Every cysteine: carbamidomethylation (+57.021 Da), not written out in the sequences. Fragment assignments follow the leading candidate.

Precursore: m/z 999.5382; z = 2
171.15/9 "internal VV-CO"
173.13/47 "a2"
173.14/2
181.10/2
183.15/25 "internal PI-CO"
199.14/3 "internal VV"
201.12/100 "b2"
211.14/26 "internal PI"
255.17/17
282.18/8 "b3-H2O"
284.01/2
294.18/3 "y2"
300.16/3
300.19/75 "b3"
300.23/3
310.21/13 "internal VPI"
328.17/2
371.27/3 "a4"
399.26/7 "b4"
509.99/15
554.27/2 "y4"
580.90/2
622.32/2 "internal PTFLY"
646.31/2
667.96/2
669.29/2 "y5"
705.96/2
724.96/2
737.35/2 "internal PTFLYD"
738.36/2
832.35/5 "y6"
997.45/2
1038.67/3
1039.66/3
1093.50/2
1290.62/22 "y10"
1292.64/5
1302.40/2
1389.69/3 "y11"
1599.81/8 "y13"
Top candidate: TVVVPIVPTFLYDMEFK (confidence 0.99)
Mods: none | Elemental formula: C97H148N18O25S | Precursor mass error: +1.7 ppm | Share of listed intensity explained: 83% | Bonds covered: 9 of 16 | Source protein: Chromaffin granule amine transporter (SLC18A1, P54219) | Protein's organism: Homo sapiens | Observed mass: 1997.062 Da | Order taken from the database: T1-V2, P5-I6, P8-L11, M14-E15, F16-K17

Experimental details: Source organism: Homo sapiens. Fragmentation = HCD.